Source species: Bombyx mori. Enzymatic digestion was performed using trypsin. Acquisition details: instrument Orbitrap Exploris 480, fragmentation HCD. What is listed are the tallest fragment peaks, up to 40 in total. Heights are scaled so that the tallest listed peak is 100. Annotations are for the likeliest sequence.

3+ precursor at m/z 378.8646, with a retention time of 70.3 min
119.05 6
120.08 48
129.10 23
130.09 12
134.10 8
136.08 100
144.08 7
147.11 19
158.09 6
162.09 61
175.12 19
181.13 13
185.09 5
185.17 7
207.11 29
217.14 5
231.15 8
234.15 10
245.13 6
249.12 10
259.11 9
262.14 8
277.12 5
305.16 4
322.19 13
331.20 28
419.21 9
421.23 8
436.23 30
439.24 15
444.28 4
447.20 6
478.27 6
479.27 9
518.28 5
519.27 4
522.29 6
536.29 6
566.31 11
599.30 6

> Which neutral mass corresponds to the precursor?
Take the m/z, subtract 1.00728, multiply what remains by 3, and you get 1133.572 Da.

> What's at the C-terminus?
Arginine, written R.

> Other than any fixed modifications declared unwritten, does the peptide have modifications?
No, none.

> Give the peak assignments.
120.08 = imm(F); 136.08 = imm(Y); 158.09 = y1-NH3; 175.12 = y1; 217.14 = internal FP-CO; 245.13 = internal FP; 305.16 = y2-NH3; 322.19 = y2; 419.21 = y3-NH3; 421.23 = b3-H2O; 436.23 = y3; 439.24 = b3; 518.28 = b4-H2O; 519.27 = b4-NH3; 536.29 = b4; 599.30 = y4

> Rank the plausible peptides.
1) KYFPYNFR	0.99

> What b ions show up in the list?
b3 and b4.